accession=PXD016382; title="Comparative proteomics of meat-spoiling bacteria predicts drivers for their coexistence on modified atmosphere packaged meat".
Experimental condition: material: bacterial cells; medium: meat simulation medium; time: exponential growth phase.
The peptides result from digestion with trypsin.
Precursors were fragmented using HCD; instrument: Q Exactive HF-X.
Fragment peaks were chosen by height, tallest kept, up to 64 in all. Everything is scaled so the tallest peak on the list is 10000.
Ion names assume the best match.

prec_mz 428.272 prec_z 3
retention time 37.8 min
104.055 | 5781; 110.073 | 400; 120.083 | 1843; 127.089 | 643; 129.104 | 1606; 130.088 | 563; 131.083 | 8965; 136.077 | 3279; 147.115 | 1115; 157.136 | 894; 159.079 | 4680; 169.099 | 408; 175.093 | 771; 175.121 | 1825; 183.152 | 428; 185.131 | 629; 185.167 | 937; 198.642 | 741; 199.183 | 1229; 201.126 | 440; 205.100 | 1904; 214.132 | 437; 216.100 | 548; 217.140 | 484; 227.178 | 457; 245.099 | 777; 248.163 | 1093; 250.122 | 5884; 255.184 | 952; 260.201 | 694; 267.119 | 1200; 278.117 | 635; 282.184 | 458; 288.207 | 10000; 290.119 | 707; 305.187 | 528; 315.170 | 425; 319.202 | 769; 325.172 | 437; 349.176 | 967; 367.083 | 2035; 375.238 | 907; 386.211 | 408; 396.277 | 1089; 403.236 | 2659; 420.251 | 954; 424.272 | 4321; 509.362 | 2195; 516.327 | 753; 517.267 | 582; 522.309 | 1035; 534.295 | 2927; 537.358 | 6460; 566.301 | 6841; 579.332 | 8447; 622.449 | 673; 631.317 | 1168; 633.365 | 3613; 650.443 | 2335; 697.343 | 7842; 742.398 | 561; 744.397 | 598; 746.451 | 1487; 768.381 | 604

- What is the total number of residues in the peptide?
  A total of 12 residues.

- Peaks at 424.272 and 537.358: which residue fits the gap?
  Peak-to-peak difference 113.086; matches leucine or isoleucine (L/I), residue mass 113.084.

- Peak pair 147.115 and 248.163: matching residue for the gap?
  Taking the difference yields 101.048, in agreement with threonine (T), residue mass 101.048.

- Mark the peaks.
  - y1-H2O, 129.104
- y1-NH3, 130.088
- y1, 147.115
- b2, 214.132
- y2, 248.163
- int(VNT), 315.170
- y3, 319.202
- int(VNTA), 386.211
- a4, 396.277
- y4, 420.251
- b4, 424.272
- a5, 509.362
- y5-NH3, 517.267
- y5, 534.295
- b5, 537.358
- a6, 622.449
- y6, 633.365
- b6, 650.443
- y7, 746.451

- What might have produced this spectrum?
  GRPIIIVNTATK
Estimated confidence: 99%
Probable co-eluting peptide: SAMYDLR, 2+, precursor 428.21. Ions: b2 159.079, y1 175.121, y2 288.207, b3 290.119, y3 403.236, y4 566.301, y5 697.343, y6 768.381